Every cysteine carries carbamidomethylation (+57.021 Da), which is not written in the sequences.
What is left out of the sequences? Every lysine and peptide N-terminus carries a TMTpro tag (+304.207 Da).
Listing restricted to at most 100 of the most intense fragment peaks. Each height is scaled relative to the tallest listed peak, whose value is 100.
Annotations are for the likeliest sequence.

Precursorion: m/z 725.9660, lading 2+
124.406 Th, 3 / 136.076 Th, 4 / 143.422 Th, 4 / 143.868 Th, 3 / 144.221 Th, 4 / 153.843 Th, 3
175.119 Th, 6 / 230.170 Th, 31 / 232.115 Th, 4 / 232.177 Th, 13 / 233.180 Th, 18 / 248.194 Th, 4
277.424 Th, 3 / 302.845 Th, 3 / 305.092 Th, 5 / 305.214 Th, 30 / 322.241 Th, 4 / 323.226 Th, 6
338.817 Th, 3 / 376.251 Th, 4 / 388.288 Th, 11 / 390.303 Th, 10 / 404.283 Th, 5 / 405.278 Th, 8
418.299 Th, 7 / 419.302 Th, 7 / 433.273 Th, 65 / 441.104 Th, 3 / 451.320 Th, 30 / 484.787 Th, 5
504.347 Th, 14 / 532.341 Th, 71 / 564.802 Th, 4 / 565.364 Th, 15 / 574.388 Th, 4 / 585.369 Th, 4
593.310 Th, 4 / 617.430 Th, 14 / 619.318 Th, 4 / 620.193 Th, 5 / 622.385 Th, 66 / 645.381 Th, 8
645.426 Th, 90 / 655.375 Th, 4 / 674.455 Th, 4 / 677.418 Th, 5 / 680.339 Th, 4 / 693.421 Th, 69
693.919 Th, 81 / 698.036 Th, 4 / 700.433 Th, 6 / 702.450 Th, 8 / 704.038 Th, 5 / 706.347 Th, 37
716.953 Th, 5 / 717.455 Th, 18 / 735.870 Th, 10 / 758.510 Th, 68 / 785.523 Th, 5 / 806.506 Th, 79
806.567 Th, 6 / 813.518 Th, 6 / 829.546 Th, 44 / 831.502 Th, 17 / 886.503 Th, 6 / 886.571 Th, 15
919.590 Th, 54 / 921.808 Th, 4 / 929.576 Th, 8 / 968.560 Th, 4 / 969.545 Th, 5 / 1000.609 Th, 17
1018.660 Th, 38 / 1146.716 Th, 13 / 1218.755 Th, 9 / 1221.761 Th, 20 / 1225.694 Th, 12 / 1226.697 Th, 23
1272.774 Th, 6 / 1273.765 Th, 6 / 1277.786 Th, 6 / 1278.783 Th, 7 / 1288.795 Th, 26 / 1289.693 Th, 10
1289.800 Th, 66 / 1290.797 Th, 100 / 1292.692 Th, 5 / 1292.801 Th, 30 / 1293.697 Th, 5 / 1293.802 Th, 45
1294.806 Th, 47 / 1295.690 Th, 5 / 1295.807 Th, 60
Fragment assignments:
451.320 → y(1)
565.364 → y(2)
622.385 → y(3)
693.421 → y(4)
806.506 → y(5)
919.590 → y(6)
1018.660 → y(7)
433.273 → b(1)
532.341 → b(2)
645.426 → b(3)
758.510 → b(4)
829.546 → b(5)
886.571 → b(6)
1000.609 → b(7)
405.278 → a(1)
504.347 → a(2)
617.430 → a(3)
717.455 → precursor-NH3(2+)
305.214 → whole tag
Putative peptide: QVILAGNK
Certainty: very strong, 99%
Other possibilities: -
PTMs: only the fixed ones | Molecular formula: C53[13C]14H117N13[15N]4O17 | Monoisotopic mass: 1449.9164 Da | Precursor mass error: +0.7 ppm | Matched intensity: 46% | Backbone bonds with an ion: 7 of 7 | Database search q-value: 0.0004 | Protein match: Ras-related protein Rab-3C (Rab3c, P62823) | Organism: Mus musculus | Cleavage: one end was not made by the enzyme

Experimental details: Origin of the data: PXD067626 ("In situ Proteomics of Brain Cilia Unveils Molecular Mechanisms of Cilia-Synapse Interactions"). Origin (species): Mus musculus. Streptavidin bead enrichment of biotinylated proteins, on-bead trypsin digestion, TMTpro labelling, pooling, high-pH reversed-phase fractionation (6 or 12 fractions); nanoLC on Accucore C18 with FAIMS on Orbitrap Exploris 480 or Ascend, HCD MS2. Sample conditions: extract: streptavidin-enriched biotinylated proteins; fraction: fraction 9. Proteolysis: trypsin. The spectra were recorded with HCD fragmentation.